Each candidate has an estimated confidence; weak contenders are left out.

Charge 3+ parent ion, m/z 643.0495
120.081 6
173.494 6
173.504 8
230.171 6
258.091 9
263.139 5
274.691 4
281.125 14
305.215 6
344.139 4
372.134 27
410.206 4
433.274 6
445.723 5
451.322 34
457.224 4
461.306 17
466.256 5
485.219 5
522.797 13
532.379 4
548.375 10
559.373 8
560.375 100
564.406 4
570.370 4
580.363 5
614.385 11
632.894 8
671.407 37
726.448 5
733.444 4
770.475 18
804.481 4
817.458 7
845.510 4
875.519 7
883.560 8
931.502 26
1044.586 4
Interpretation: [TMTpro]-GVVPC[Carbamidomethyl]NILVGYK[TMTpro], almost certain
Elemental formula: C76[13C]14H149N17[15N]4O22S
Calculated mass: 1926.1258 Da
Mass error: +0.5 ppm
Taxon: Mus musculus
Observed mass: 1926.127 Da
Order not shown by the fragments: G1-V2, P4-C5
Fragment matches:
| m/z | ion |
|---|---|
| 258.09 | internal PC[Carbamidomethyl] |
| 305.22 | intact tag |
| 372.13 | internal PC[Carbamidomethyl]N |
| 451.32 | y1 |
| 461.31 | b2 |
| 485.22 | internal PC[Carbamidomethyl]NI |
| 532.38 | a3 |
| 560.38 | b3 |
| 614.39 | y2 |
| 671.41 | y3 |
| 770.48 | y4 |
| 817.46 | b5 |
| 883.56 | y5 |
| 931.50 | b6 |
| 1044.59 | b7 |

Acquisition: The sample is from Mus musculus. Cleavage enzyme: trypsin. Peptides were fragmented with HCD and the spectra were recorded on Orbitrap Fusion.